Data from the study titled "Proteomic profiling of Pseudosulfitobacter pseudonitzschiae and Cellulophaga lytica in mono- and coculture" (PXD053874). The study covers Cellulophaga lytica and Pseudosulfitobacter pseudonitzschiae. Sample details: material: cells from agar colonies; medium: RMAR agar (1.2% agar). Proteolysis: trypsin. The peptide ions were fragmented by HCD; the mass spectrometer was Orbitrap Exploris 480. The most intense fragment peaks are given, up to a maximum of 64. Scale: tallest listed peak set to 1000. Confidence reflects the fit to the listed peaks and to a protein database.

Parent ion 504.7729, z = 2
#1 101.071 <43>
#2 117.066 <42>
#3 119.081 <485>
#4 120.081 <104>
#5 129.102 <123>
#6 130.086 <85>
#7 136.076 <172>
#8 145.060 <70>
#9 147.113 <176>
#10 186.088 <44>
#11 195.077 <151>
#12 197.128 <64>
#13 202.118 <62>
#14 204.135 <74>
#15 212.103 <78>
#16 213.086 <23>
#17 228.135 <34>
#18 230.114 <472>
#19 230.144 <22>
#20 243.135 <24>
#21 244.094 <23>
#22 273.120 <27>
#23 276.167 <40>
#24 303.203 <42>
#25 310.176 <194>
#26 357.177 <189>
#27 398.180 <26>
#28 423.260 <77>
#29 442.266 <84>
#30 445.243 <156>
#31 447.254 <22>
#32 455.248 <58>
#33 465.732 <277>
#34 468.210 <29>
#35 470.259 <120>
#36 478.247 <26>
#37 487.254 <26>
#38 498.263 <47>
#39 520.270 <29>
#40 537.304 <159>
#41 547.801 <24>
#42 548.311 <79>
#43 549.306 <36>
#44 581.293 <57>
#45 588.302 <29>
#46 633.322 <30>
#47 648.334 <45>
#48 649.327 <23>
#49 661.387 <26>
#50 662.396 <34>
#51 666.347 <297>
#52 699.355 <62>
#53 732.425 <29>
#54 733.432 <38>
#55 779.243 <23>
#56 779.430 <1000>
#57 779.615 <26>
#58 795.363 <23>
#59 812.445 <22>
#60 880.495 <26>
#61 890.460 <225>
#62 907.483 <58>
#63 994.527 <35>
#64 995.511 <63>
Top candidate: TQLENLYK - secure, 99%
PTMs: none; Calculated mass: 1007.5288 Da; Intensity explained: 61%; Backbone bonds with an ion: 7 of 7; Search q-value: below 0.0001; Protein: Phenylalanine 4-monooxygenase (Celly_0690, F0RBQ8); Protein positions: 493-500; Protein's organism: Cellulophaga lytica; Neutral mass: 1007.531 Da; Stretches of unproven order: none
Peak assignments:
#1 101.071 <43> [Q immonium]
#2 117.066 <42> [n/a]
#3 119.081 <485> [n/a]
#4 120.081 <104> [n/a]
#5 129.102 <123> [y1-H2O]
#6 130.086 <85> [y1-NH3]
#7 136.076 <172> [Y immonium]
#8 145.060 <70> [n/a]
#9 147.113 <176> [y1]
#10 186.088 <44> [n/a]
#11 195.077 <151> [n/a]
#12 197.128 <64> [n/a]
#13 202.118 <62> [a2]
#14 204.135 <74> [n/a]
#15 212.103 <78> [b2-H2O]
#16 213.086 <23> [b2-NH3]
#17 228.135 <34> [internal NL]
#18 230.114 <472> [b2]
#19 230.144 <22> [n/a]
#20 243.135 <24> [internal LE]
#21 244.094 <23> [internal EN]
#22 273.120 <27> [n/a]
#23 276.167 <40> [n/a]
#24 303.203 <42> [n/a]
#25 310.176 <194> [y2]
#26 357.177 <189> [internal LEN]
#27 398.180 <26> [n/a]
#28 423.260 <77> [y3]
#29 442.266 <84> [n/a]
#30 445.243 <156> [y7-H2O++]
#31 447.254 <22> [n/a]
#32 455.248 <58> [n/a]
#33 465.732 <277> [n/a]
#34 468.210 <29> [n/a]
#35 470.259 <120> [internal LENL]
#36 478.247 <26> [n/a]
#37 487.254 <26> [n/a]
#38 498.263 <47> [n/a]
#39 520.270 <29> [n/a]
#40 537.304 <159> [y4]
#41 547.801 <24> [n/a]
#42 548.311 <79> [n/a]
#43 549.306 <36> [n/a]
#44 581.293 <57> [n/a]
#45 588.302 <29> [n/a]
#46 633.322 <30> [n/a]
#47 648.334 <45> [y5-H2O]
#48 649.327 <23> [n/a]
#49 661.387 <26> [n/a]
#50 662.396 <34> [n/a]
#51 666.347 <297> [y5]
#52 699.355 <62> [n/a]
#53 732.425 <29> [n/a]
#54 733.432 <38> [n/a]
#55 779.243 <23> [n/a]
#56 779.430 <1000> [y6]
#57 779.615 <26> [n/a]
#58 795.363 <23> [n/a]
#59 812.445 <22> [n/a]
#60 880.495 <26> [n/a]
#61 890.460 <225> [y7-NH3]
#62 907.483 <58> [y7]
#63 994.527 <35> [n/a]
#64 995.511 <63> [n/a]